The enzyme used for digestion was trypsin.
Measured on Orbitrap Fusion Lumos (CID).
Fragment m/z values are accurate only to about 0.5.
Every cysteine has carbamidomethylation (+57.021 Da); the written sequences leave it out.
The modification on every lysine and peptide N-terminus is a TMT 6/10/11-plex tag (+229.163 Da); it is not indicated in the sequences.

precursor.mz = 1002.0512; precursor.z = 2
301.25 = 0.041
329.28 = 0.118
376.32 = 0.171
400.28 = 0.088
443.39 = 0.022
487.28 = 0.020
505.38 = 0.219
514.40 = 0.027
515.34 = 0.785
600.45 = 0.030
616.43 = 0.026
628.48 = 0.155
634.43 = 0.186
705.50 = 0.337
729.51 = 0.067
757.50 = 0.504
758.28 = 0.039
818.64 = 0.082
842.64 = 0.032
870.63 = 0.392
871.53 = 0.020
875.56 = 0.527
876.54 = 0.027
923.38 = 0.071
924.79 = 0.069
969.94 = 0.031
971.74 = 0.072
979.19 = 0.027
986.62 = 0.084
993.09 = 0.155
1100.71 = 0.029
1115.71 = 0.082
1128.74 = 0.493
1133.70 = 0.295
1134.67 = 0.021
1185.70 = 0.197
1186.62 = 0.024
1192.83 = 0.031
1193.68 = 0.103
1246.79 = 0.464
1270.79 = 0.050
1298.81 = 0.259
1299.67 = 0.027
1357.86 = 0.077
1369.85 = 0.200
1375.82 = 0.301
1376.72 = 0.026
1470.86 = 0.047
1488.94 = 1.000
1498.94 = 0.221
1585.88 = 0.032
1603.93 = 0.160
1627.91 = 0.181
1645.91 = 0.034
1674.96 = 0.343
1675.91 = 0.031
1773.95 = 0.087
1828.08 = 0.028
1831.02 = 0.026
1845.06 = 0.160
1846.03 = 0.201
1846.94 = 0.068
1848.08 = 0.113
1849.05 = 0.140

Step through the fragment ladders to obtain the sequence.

Precursor at m/z 1002.0512 and 2+, hence neutral mass 2002.088 Da.

y fragments, read from the C-terminus, starting with one water and one proton (19.018):
y1 376.32: +357.30 = K(+229.16)
y2 505.38: +129.06 = E
y3 634.43: +129.05 = E
y4 705.50: +71.07 = A
y5 818.64: +113.14 = L/I
y6 875.56: +56.92 = G
y8 1133.70: +258.14 = a gap consistent with E + E
y9 1246.79: +113.09 = L/I
y10 1375.82: +129.03 = E
y11 1488.94: +113.12 = L/I
y12 1603.93: +114.99 = D
y13 1674.96: +71.03 = A
Gap between the last y ion and the whole peptide (MH+): 328.14 = V with the terminal +229.16

Start at 1.007 (a proton) and follow the b series from the N-terminus:
b1 329.28: +328.27 = V with the terminal +229.16
b2 400.28: +71.00 = A
b3 515.34: +115.06 = D
b4 628.48: +113.14 = L/I
b5 757.50: +129.02 = E
b6 870.63: +113.13 = L/I
b8 1128.74: +258.11 = a gap consistent with E + E
b9 1185.70: +56.96 = G
b10 1298.81: +113.11 = L/I
b11 1369.85: +71.04 = A
b12 1498.94: +129.09 = E
b13 1627.91: +128.97 = E
Last b ion to whole peptide (MH+, less water): 357.17 = K(+229.16)

These steps get as far as VADLEL<258.11>GLAEEK, leaving the gaps open. Leu and Ile weigh the same, so both are written L.

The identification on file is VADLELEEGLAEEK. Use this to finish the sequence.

The gap of 258.11 is EE, calculated 258.085.
Its calculated mass is 2002.088 Da, and the precursor gives 2002.088.

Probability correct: 0.99
Explained peaks:
301.25,a1
329.28,b1
376.32,y1
400.28,b2
505.38,y2
515.34,b3
600.45,a4
616.43,y3-H2O
628.48,b4
634.43,y3
705.50,y4
729.51,a5
757.50,b5
818.64,y5
842.64,a6
870.63,b6
871.53,b6 13C
875.56,y6
876.54,y6 13C
971.74,a7
986.62,y7-H2O
993.09,p-H2O++
1100.71,a8
1115.71,y8-H2O
1128.74,b8
1133.70,y8
1134.67,y8 13C
1185.70,b9
1186.62,b9 13C
1246.79,y9
1270.79,a10
1298.81,b10
1299.67,b10 13C
1357.86,y10-H2O
1369.85,b11
1375.82,y10
1376.72,y10 13C
1488.94,y11
1498.94,b12
1585.88,y12-H2O
1603.93,y12
1627.91,b13
1674.96,y13
1675.91,y13 13C